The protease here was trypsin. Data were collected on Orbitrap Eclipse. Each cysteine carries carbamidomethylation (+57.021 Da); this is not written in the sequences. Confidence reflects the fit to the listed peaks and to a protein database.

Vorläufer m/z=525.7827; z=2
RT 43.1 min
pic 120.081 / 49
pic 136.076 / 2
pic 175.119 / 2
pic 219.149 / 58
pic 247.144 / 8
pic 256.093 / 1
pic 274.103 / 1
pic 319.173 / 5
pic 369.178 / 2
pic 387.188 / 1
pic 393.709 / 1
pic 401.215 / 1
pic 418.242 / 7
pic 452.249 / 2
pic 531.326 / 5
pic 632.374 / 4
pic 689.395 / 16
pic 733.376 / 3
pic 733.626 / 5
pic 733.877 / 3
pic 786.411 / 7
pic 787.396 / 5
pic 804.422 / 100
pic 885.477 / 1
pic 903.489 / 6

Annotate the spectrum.
y_1: 175.12
y_6: 689.40
y_7: 804.42
y_8: 903.49
y_8^2: 452.25
b_2: 247.14
y_7-H2O: 786.41
y_7-NH3: 787.40
y_7-H2O^2: 393.71
y_8-H2O: 885.48
a_2: 219.15
immonium F: 120.08

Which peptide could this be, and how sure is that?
{"FVDSQSVLR": "99%"}

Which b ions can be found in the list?
b2.

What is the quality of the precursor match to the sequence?
Calc. m/z 525.7826, error +0.3 ppm.

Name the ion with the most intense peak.
m/z 804.422 is due to y_7, that is, the last 7 residues (DSQSVLR), charge 1+.